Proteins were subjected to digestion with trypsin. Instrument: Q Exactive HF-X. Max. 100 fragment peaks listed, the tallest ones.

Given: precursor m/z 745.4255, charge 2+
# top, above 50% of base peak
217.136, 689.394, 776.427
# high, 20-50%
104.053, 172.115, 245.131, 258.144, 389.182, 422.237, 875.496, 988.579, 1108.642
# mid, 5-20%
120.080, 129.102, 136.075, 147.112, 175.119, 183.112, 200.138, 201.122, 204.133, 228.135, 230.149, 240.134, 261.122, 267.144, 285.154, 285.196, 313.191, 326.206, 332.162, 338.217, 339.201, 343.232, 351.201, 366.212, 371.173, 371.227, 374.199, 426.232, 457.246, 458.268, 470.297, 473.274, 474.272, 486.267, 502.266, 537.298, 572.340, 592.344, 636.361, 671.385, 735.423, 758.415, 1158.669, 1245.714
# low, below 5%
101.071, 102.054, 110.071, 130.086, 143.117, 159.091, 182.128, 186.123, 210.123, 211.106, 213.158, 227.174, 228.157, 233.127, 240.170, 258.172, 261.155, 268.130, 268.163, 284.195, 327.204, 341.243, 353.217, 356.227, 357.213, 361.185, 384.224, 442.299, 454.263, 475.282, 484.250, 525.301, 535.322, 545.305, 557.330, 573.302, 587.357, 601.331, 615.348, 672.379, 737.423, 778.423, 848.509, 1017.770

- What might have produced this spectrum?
  MISGILVSPGIAFGK
Confidence: 99%

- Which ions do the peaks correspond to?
  a2 217.14
y7 689.39
y8 776.43
y10 988.58
int. ISG 258.14
y9 875.50
y4 422.24
b4 389.18
imm. M 104.05
b2 245.13
int. ISGI 371.23
y3 351.20
b5 502.27
y13 1245.71
int. PGIA 339.20
a5 474.27
y1-H2O 129.10
b4-H2O 371.17
y2 204.13
imm. F 120.08
int. PGIAF 486.27
int. IS-H2O 183.11
b3 332.16
y1 147.11
y6 592.34
int. IS 201.12
int. ISG-H2O 240.13
y8-H2O 758.42
y14-NH3++ 671.39
b6 615.35
int. PGI 268.16
int. GIL 284.20
a6 587.36
y1-NH3 130.09
y5 535.32
y2-H2O 186.12
int. LV 213.16
int. IL 227.17